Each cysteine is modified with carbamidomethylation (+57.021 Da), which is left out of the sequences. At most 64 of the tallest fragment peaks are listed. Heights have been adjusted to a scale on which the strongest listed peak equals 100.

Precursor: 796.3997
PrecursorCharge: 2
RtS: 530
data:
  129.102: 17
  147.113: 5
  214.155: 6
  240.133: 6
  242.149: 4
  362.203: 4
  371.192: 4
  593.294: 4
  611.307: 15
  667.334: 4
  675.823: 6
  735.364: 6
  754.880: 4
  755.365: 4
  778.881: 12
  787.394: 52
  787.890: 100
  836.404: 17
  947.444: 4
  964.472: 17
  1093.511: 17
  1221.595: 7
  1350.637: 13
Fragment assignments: y1 at 147.113; y4 at 362.203; y9 at 735.364; y10 at 836.404; y11 at 964.472; y12 at 1093.511; y13 at 1221.595; y13 2+ at 611.307; y14 at 1350.637; y14 2+ at 675.823; b2 at 242.149; b3 at 371.192; y1-H2O at 129.102; y11-NH3 at 947.444; a2 at 214.155; prec-H2O 2+ at 787.394; prec-NH3 2+ at 787.890
Leading candidate: QLEKEQTGSTGASGAK
Conf.: firm
Modifications: none | Chemical formula: C64H110N20O27 | Theoretical neutral mass: 1590.7849 Da | Precursor error: -0.1 ppm | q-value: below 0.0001 | Source protein: ATPase V1 complex subunit H C-terminal domain-containing protein (100121857, A0A7M7HED7) | Observed mass: 1590.785 Da

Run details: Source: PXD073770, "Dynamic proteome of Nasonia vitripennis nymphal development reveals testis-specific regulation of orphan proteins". The sample comes from Nasonia vitripennis. The protein sample was treated with trypsin for digestion. Acquired on Q Exactive HF.